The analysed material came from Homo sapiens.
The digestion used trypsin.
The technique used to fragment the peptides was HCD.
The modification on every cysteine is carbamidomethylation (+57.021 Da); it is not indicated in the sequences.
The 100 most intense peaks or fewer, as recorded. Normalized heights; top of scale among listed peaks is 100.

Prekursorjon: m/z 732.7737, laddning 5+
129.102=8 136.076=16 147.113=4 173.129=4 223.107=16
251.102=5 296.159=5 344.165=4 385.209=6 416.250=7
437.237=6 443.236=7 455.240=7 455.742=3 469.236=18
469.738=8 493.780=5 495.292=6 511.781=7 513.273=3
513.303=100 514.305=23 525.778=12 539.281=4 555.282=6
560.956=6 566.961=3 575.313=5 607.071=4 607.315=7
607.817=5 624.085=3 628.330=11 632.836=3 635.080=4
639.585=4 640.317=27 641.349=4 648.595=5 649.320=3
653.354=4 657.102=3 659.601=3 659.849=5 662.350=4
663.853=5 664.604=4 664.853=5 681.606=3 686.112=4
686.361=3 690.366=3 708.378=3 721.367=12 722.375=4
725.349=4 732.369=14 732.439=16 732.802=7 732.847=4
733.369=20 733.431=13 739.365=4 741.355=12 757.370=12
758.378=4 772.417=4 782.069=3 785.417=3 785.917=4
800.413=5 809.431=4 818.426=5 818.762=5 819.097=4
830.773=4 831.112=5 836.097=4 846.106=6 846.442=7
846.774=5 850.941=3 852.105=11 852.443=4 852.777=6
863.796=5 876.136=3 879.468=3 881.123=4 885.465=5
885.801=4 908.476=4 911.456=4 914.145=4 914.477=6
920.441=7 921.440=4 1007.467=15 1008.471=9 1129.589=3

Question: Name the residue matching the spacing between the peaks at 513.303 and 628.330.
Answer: The gap comes to 115.027. The residue that fits is aspartate (D), residue mass 115.027.

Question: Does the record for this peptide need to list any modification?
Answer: Yes, it carries oxidation on M6.

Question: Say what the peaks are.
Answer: y5 at 513.303; y5 iso1 at 514.305; b8^2+ at 469.236; internal SY-CO at 223.107; imm. Y at 136.076; y9 at 1007.467; y7 at 757.370; b9^2+ at 525.778; b12^2+ at 721.367; y6 at 628.330; b23^3+ at 852.105; y9 iso1 at 1008.471; y1-H2O at 129.102; b8^2+ iso1 at 469.738; y8 at 920.441; y4 at 416.250; b4 at 443.236; b10^2+ at 607.315; b23^3+ iso2 at 852.777; b25^3+ iso1 at 914.477; y5-H2O at 495.292; b22^3+ at 818.426; internal SY at 251.102; b10^2+ iso1 at 607.817; b22^3+ iso1 at 818.762; b11^2+ at 663.853; internal PPT at 296.159; b7 at 800.413; y7 iso1 at 758.378; b13^2+ iso1 at 785.917; y25^3+ at 908.476; y7-H2O at 739.365; b22^3+ iso2 at 819.097; b17^3+ at 662.350; a7 at 772.417; y8 iso1 at 921.440; b23^3+ iso1 at 852.443; b25^3+ at 914.145; y1 at 147.113; b6^2+ at 344.165; b14^3+ at 566.961; b13^2+ at 785.417

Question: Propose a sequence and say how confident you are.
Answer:
#1 RTGQPM(+15.99)IHIYLDKETGKPKGDATVSYEDPPTAK (99%)

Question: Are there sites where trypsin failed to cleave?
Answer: The peptide has 3, after R1, K13 and K19.

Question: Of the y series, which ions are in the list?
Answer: y1, y4, y5, y6, y7, y8, y9 and y25.

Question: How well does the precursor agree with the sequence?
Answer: The m/z calculates to 732.7733, so the error is +0.5 ppm.